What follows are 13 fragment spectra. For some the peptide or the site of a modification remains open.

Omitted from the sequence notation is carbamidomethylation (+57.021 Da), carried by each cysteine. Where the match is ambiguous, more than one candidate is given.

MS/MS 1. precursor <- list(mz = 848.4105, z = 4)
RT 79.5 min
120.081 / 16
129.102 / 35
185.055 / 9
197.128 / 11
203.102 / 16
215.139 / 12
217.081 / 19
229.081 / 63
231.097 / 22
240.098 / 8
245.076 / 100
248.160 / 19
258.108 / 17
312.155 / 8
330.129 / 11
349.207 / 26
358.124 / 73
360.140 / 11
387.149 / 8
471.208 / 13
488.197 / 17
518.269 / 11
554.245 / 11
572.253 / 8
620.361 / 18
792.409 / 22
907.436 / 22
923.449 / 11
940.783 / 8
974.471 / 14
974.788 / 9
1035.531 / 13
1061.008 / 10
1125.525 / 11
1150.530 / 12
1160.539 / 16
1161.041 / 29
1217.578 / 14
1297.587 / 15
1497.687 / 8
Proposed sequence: (+43.01)-ADQLTEEQIAEFKEAFSLFDKDGDGTITTK [low]
Annotation: Imm-F at 120.081, y1-18 at 129.102, y2 at 248.160, y3 at 349.207, int(TEE) at 360.140, int(EEQ) at 387.149, int(TEEQ) at 488.197, y10^2 at 518.269, y6 at 620.361, y8 at 792.409, y9 at 907.436, y10 at 1035.531

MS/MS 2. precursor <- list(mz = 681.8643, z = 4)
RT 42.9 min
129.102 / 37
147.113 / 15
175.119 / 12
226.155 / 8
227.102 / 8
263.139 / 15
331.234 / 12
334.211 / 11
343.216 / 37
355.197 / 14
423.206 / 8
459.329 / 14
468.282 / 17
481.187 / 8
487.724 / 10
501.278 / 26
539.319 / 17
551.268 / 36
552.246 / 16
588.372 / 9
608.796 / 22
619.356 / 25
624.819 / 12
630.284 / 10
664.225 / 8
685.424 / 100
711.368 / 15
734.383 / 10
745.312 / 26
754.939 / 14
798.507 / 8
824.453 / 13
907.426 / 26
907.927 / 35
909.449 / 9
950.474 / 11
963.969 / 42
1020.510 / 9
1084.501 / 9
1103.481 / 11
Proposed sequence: KKKDDDDEEIGGPKEELIPEKLAK [high]
Annotation: b2^2 at 129.102, y1 at 147.113, int(PK) at 226.155, int(PE) at 227.102, y3 at 331.234, y6-18^2 at 334.211, y6^2 at 343.216, int(PKE) at 355.197, b7^2 at 423.206, y4 at 459.329, int(IPEK) at 468.282, b8^2 at 487.724, int(PEKLA) at 539.319, b9^2 at 552.246, y5 at 588.372, y6 at 685.424, y14^2 at 754.939, y7 at 798.507, b16^2 at 907.426, b16^2 M+1 at 907.927, b17^2 at 963.969, b18^2 at 1020.510, b9 at 1103.481

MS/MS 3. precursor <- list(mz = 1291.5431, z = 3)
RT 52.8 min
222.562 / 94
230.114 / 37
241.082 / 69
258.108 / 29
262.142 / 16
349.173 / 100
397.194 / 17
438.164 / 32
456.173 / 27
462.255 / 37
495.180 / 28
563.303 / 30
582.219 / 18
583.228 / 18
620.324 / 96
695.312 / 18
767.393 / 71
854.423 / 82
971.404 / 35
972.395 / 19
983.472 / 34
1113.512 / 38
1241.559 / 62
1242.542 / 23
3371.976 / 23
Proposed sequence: QENTGSLGSDPSHSNSTATQEEDEEEEESFGTLSDK as its M+1 isotope [fairly high]
Annotation: a2 at 230.114, b2-17 at 241.082, b2 at 258.108, y2 at 262.142, y3 at 349.173, b4-17 at 456.173, y4 at 462.255, y5 at 563.303, y6 at 620.324, y7 at 767.393, y8 at 854.423, b10-18 at 971.404, b10-17 at 972.395, y9 at 983.472, y11 at 1241.559

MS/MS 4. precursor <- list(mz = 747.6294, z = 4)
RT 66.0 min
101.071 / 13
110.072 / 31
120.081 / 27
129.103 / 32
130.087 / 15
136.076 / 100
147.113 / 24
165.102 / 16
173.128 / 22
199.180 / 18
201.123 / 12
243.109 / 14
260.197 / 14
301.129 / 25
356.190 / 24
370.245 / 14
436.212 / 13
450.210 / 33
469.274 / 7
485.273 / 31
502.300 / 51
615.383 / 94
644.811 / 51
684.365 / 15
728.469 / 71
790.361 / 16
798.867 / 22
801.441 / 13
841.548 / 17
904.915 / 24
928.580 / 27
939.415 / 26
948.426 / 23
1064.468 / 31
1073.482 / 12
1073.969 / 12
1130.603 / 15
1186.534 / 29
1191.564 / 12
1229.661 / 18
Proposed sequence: KAVADQATQNNSSHGSPDSYSLLLNQLK as its M+1 isotope [fairly high]
Annotation: Imm-Q at 101.071, Imm-H at 110.072, y1-18 at 129.103, y1-17 at 130.087, Imm-Y at 136.076, y1 at 147.113, int(SL-28) at 173.128, int(SL) at 201.123, int(QN) at 243.109, y2 at 260.197, int(LNQ) at 356.190, b4 at 370.245, int(LLNQ) at 469.274, b5 at 485.273, y4 at 502.300, y5 at 615.383, b7 at 684.365, y6 at 728.469, b16-17^2 at 790.361, b16^2 at 798.867, y7 at 841.548, b18^2 at 904.915, y8 at 928.580, b19-18^2 at 939.415, b19^2 at 948.426, b21-18^2 at 1064.468, b21^2 at 1073.482

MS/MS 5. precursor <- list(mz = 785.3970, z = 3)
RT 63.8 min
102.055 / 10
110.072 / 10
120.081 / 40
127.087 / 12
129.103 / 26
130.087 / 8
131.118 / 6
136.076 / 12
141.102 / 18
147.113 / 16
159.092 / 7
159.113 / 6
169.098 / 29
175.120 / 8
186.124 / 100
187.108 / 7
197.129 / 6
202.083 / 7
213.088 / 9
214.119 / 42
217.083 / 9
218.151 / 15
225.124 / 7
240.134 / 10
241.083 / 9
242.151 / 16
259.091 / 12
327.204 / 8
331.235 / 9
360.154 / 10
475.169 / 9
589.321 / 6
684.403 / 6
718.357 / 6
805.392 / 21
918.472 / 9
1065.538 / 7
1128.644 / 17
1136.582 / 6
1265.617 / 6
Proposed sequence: NVLQFTEEKEAFISEEEIAK [high]
Annotation: Imm-E at 102.055, Imm-F at 120.081, y1-18 at 129.103, y1-17 at 130.087, y1 at 147.113, a2 at 186.124, b2 at 214.119, int(SE) at 217.083, y2 at 218.151, int(EE-18) at 241.083, int(LQ) at 242.151, int(EE) at 259.091, b3 at 327.204, y3 at 331.235, int(SEEE) at 475.169, y5 at 589.321, y6 at 718.357, y7 at 805.392, y8 at 918.472, y9 at 1065.538, y10 at 1136.582, y11 at 1265.617

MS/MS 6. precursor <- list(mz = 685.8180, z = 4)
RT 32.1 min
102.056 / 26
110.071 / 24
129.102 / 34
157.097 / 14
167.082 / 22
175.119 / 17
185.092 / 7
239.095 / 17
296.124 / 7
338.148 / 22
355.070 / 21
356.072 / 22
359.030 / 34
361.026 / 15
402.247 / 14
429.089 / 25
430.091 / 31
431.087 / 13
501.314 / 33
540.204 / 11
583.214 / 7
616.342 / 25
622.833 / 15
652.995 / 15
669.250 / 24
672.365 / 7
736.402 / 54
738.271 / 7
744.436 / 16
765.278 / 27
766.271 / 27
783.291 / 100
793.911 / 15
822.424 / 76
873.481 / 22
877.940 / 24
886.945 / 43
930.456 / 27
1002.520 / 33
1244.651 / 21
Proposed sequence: EAHSDENPSEGDGAVNKEEKDVNLR as its M+1 isotope [fairly high]
Annotation: a1 at 102.056, Imm-H at 110.071, int(PS-28) at 157.097, int(PS-18) at 167.082, y1 at 175.119, int(PS) at 185.092, b3 at 338.148, y3 at 402.247, y4 at 501.314, b5 at 540.204, y5 at 616.342, y10^2 at 622.833, y18^3 at 652.995, b6 at 669.250, y11^2 at 672.365, y13^2 at 736.402, y6 at 744.436, b7-18 at 765.278, b7-17 at 766.271, b7 at 783.291, y14^2 at 793.911, y15^2 at 822.424, y7 at 873.481, y16-18^2 at 877.940, y16^2 at 886.945, y17^2 at 930.456, y8 at 1002.520, y10 at 1244.651

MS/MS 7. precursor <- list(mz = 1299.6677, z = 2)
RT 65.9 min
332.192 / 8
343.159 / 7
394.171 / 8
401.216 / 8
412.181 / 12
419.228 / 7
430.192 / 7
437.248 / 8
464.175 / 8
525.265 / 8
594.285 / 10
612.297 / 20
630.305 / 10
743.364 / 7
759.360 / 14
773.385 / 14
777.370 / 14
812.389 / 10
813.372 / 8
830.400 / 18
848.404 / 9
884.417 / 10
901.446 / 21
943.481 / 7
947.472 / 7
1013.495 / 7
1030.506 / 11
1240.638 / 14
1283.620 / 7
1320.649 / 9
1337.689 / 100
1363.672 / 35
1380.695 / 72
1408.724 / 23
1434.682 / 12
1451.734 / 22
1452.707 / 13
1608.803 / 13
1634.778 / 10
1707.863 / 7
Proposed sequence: SSGPTSLFAVTVAPPGARQ(+0.98)GQQQAGGK [low]; else SSGPTSLFAVTVAPPGAR(+0.98)QGQQQAGGK [very low]; else SSGPTSLFAVTVAPPGARQGQQQ(+0.98)AGGK [very low]; else SSGPTSLFAVTVAPPGARQGQQ(+0.98)QAGGK [very low]
Annotation (first sequence): y4 at 332.192, int(SGPT) at 343.159, b5-18 at 412.181, int(SLFA) at 419.228, b5 at 430.192, b7-18 at 612.297, b7 at 630.305, b8-18 at 759.360, y8 at 773.385, b8 at 777.370, b9-18 at 830.400, b9 at 848.404, b10 at 947.472, b11-18 at 1030.506, y13 at 1283.620, y14-17 at 1363.672, y14 at 1380.695, y15-17 at 1434.682, y15 at 1451.734

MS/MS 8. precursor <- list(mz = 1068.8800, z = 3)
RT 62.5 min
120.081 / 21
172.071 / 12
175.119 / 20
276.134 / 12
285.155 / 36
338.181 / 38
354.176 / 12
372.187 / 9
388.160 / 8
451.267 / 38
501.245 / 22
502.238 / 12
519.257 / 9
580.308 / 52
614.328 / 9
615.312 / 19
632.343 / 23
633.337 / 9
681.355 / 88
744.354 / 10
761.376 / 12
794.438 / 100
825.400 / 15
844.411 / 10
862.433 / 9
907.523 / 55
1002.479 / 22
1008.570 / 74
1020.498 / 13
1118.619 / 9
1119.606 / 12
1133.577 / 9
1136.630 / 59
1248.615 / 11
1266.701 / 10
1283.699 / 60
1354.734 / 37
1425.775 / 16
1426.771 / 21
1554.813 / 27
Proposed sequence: NGLSFIETSALDSTNVEAAFQTILTEIYR as its M+1 isotope [fairly high]
Annotation: Imm-F at 120.081, b2 at 172.071, y1 at 175.119, int(FQ) at 276.134, b3 at 285.155, y2 at 338.181, b4-18 at 354.176, b4 at 372.187, y3 at 451.267, b5-18 at 501.245, b5 at 519.257, y4 at 580.308, b6-18 at 614.328, b6-17 at 615.312, b6 at 632.343, y5 at 681.355, b7-17 at 744.354, b7 at 761.376, y6 at 794.438, b8-18 at 844.411, b8 at 862.433, y7 at 907.523, b10-18 at 1002.479, y8 at 1008.570, b10 at 1020.498, y9-18 at 1118.619, y9-17 at 1119.606, b11 at 1133.577, y9 at 1136.630, b12 at 1248.615, y10 at 1283.699, y11 at 1354.734, y12 at 1425.775, y12 M+1 at 1426.771, y13 at 1554.813

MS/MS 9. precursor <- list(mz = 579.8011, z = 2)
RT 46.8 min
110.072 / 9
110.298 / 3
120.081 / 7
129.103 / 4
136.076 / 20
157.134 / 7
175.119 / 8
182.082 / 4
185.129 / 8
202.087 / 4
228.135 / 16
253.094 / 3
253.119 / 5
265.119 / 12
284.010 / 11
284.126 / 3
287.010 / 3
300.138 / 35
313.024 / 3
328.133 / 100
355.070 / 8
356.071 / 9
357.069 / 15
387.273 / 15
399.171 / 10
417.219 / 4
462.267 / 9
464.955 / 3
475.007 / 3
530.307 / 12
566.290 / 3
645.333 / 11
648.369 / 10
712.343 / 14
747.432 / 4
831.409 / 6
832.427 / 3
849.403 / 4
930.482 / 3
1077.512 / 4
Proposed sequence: LN(+0.98)VWDIGGQR [fairly high]
Annotation: y1 at 175.119, y4 at 417.219, y5 at 530.307, y6 at 645.333, y7 at 831.409, y8 at 930.482

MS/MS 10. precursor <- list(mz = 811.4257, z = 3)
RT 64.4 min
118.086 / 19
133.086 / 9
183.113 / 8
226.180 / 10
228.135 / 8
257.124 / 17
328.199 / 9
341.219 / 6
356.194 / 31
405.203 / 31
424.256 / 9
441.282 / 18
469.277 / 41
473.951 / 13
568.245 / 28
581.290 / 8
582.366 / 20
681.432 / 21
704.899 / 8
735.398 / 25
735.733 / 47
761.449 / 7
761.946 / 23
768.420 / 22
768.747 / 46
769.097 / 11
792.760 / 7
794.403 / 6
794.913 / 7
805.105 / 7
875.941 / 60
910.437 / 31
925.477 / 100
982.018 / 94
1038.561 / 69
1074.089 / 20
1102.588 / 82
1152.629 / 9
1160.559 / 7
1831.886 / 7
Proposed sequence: GAVGALLVYDIAKHLTYENVER as its M+1 isotope [fairly high]
Annotation: b3 at 228.135, a5 at 328.199, int(VGAL) at 341.219, b5 at 356.194, a6 at 441.282, b6 at 469.277, b7 at 582.366, b8 at 681.432, b14^2 at 704.899, y19^3 at 735.398, y19^3 M+1 at 735.733, b15^2 at 761.449, b15^2 M+1 at 761.946, y20^3 at 768.420, y13^2 at 794.403, parent-18^3 at 805.105, y14^2 at 875.941, y7 at 910.437, y15^2 at 925.477, y16^2 at 982.018, y17^2 at 1038.561, y18^2 at 1074.089, y19^2 at 1102.588, y9 at 1160.559

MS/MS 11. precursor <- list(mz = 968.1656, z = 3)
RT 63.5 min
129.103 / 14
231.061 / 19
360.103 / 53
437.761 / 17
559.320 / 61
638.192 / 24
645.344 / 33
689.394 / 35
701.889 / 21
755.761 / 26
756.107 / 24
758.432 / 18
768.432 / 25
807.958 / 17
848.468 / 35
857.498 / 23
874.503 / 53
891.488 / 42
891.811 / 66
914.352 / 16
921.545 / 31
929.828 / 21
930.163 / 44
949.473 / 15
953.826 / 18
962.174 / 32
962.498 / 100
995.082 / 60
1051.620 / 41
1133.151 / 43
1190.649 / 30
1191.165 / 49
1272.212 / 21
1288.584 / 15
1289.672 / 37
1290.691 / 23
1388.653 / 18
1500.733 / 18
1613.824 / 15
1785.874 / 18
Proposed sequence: DDEYDYLFKVVLIGDSGVGKSNLLSR [high]
Annotation: b2 at 231.061, b3 at 360.103, y8^2 at 437.761, y11^2 at 559.320, b5 at 638.192, y13^2 at 645.344, y6 at 689.394, y14^2 at 701.889, y15^2 at 758.432, y16^2 at 807.958, y23^3 at 848.468, y17^2 at 857.498, y8 at 874.503, y24^3 at 891.488, b7 at 914.352, y18^2 at 921.545, y25^3 at 929.828, y25^3 M+1 at 930.163, parent-18^3 at 962.174, parent-17^3 at 962.498, y19^2 at 995.082, y20^2 at 1051.620, y21^2 at 1133.151, y22^2 at 1190.649, y23^2 at 1272.212, b10 at 1288.584, y13 at 1289.672, b12 at 1500.733, b13 at 1613.824, b15 at 1785.874

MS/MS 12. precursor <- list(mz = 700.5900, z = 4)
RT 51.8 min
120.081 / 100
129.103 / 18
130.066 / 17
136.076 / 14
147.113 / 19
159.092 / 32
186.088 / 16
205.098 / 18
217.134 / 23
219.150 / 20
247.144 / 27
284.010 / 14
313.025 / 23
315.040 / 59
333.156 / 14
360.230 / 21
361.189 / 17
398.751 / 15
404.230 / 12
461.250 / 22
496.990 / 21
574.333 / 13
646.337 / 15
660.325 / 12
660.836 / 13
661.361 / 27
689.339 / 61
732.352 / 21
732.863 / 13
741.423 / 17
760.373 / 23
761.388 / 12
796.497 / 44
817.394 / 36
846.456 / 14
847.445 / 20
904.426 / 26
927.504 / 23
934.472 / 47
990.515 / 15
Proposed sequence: SGPFGQIFRPDNFVFGQ(+0.98)SGAGNNWAK [low]; else SGPFGQIFRPDNFVFGQSGAGNNWAK as its M+1 isotope [very low]; else SGPFGQIFRPDN(+0.98)FVFGQSGAGNNWAK [very low]
Annotation (first sequence): Imm-F at 120.081, y1-18 at 129.103, y1 at 147.113, Imm-W at 159.092, int(GAG) at 186.088, int(FGQ) at 333.156, int(NFV) at 361.189, y3 at 404.230, y6 at 689.339, b13^2 at 732.352, y7 at 760.373, y8 at 817.394, y9 at 904.426, b9 at 990.515

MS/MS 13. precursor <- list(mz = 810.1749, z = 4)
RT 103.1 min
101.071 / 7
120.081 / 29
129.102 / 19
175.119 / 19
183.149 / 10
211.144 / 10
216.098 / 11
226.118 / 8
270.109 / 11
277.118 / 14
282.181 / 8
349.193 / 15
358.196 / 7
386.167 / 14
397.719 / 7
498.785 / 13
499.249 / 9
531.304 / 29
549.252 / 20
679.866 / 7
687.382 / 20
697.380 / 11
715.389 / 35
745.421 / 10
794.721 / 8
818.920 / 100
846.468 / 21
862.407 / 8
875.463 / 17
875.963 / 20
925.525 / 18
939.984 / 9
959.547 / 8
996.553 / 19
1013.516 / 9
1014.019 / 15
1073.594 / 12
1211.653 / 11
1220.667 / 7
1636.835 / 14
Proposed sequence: RVFQPSPLASQFELPGDFFNLTAEEIKR as its M+1 isotope [fairly high]
Annotation: Imm-Q at 101.071, b2-17^2 at 120.081, y1 at 175.119, int(PL-28) at 183.149, int(PL) at 211.144, int(SQ) at 216.098, int(QP) at 226.118, int(PGD) at 270.109, int(FE) at 277.118, int(PLA) at 282.181, b6-18^2 at 349.193, b6^2 at 358.196, b7-18^2 at 397.719, b9^2 at 498.785, b4 at 531.304, b12^2 at 679.866, b6-18 at 697.380, b6 at 715.389, y6 at 745.421, y14^2 at 818.920, y7 at 846.468, y15^2 at 875.463, y15^2 M+1 at 875.963, b8 at 925.525, y16^2 at 939.984, y8 at 959.547, y17^2 at 1013.516, y17^2 M+1 at 1014.019, y9 at 1073.594, b11 at 1211.653, y10 at 1220.667, y14 at 1636.835

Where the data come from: Source species: Homo sapiens. The digesting enzyme was trypsin. Ions fragmented via HCD.